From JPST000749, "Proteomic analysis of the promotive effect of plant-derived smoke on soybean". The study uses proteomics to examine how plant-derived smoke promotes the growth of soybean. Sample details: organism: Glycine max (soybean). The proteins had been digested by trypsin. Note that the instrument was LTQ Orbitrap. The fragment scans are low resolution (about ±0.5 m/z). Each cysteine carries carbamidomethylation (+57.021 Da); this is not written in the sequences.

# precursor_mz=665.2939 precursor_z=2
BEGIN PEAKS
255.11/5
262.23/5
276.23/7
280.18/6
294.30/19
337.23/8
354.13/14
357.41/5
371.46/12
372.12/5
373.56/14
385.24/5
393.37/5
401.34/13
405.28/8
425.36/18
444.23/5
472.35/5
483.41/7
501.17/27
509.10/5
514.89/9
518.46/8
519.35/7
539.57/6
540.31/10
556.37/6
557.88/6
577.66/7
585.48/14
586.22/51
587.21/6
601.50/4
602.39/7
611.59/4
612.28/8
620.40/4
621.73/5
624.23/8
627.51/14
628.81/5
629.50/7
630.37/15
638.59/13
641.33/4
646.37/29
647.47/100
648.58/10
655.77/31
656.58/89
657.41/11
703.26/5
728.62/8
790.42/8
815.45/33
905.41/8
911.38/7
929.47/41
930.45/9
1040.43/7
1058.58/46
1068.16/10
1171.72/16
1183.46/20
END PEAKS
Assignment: SAIENSTSDYDK
ID confidence: 99%
Elemental formula: C54H84N14O25
Mass error: +0.0 ppm
Matched intensity: 42%
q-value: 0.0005
Order not fixed by the main ion series: S1-A2
Fragment matches: 262.23 y(2), 401.34 b(4), 425.36 y(3), 540.31 y(4), 586.22 y(10)^2, 602.39 b(6), 627.51 y(5), 656.58 prec-H2O^2, 790.42 b(8), 815.45 y(7), 905.41 b(9), 929.47 y(8), 930.45 y(8)+i, 1058.58 y(9), 1171.72 y(10), 1183.46 b(11)